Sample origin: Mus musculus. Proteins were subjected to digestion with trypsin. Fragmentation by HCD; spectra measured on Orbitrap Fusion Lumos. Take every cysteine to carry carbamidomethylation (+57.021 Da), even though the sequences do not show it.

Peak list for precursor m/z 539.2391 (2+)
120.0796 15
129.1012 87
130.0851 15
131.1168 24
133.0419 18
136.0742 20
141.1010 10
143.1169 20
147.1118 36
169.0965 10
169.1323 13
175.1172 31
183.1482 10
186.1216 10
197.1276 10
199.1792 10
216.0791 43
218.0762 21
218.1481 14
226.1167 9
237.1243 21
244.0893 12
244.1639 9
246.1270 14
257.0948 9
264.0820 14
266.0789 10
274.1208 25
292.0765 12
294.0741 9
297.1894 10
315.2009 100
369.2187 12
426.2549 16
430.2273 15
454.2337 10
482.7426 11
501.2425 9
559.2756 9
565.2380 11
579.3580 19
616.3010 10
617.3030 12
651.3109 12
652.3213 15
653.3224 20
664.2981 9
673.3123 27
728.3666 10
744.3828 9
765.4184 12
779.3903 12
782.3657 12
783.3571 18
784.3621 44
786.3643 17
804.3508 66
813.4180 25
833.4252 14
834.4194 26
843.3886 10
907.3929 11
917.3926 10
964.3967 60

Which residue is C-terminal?
Lysine, symbol K.

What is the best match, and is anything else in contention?
1. ICMNEDPAK, near certain

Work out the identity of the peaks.
y1-H2O 129.1012
y1-NH3 130.0851
imm. C(cam) 133.0419
y1 147.1118
y2 218.1481
a2 246.1270
b2 274.1208
y3-H2O 297.1894
y3 315.2009
y4 430.2273
y6 673.3123
y7 804.3508

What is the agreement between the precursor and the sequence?
The theoretical value, m/z 539.2388, yields a relative error of +0.5 ppm.

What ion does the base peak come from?
The peak at m/z 315.2009 belongs to y3, i.e. the last 3 residues (PAK), charge 1+.

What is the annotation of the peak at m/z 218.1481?
The ion y2 accounts for m/z 218.1481: the last 2 residues (AK), charge 1+.